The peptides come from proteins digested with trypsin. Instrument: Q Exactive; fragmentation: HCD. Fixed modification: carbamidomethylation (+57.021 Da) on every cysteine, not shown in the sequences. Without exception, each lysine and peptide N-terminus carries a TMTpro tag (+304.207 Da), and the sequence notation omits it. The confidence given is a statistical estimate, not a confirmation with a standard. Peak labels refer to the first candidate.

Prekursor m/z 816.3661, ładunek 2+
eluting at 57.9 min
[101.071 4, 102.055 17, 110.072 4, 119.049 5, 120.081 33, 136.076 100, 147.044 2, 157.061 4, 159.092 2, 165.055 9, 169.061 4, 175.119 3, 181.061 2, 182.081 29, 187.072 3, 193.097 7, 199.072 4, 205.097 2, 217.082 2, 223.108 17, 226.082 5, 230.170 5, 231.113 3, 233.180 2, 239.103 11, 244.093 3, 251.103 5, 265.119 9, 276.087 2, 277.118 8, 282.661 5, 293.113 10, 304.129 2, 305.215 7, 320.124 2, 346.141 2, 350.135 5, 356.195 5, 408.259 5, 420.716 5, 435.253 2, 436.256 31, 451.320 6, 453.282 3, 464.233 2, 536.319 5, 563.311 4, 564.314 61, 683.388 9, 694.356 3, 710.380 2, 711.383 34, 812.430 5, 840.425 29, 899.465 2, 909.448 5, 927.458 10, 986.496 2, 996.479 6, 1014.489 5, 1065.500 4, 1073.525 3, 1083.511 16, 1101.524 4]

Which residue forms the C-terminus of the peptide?
Tyrosine (Y).

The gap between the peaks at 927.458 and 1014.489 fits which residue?
The observed gap, 87.031, agrees with the residue mass of serine (S), 87.032.

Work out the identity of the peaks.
{"y1 +Y": 182.081, "y2 +G": 239.103, "b1 +M": 436.256, "b2 +Q": 564.314, "b3 +F": 711.383, "b4 +E": 840.425, "b5 +S": 927.458, "b6 +S": 1014.489, "b7 +S": 1101.524, "y3-H2O": 350.135, "b3-NH3": 694.356, "b5-H2O": 909.448, "b6-H2O": 996.479, "b7-H2O": 1083.511, "a1": 408.259, "a2": 536.319, "a3": 683.388, "a4": 812.430, "a5": 899.465, "a6": 986.496, "a7": 1073.525, "int. EG-H2O": 169.061, "int. EG": 187.072, "int. ES-H2O": 199.072, "int. ES": 217.082, "int. SY-CO": 223.108, "int. SY": 251.103, "int. YE-CO": 265.119, "int. FE": 277.118, "int. YE": 293.113, "Imm-Q": 101.071, "Imm-E": 102.055, "Imm-F": 120.081, "Imm-Y": 136.076, "whole tag": 305.215}

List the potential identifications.
  MQFESSSYEGY (99%)

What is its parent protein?
Interleukin-18 (IL18, Q14116), residues 149 to 159.

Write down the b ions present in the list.
b1, b2, b3, b4, b5, b6 and b7.

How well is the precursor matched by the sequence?
Compared with the calculated m/z (816.3646), the error amounts to +1.9 ppm.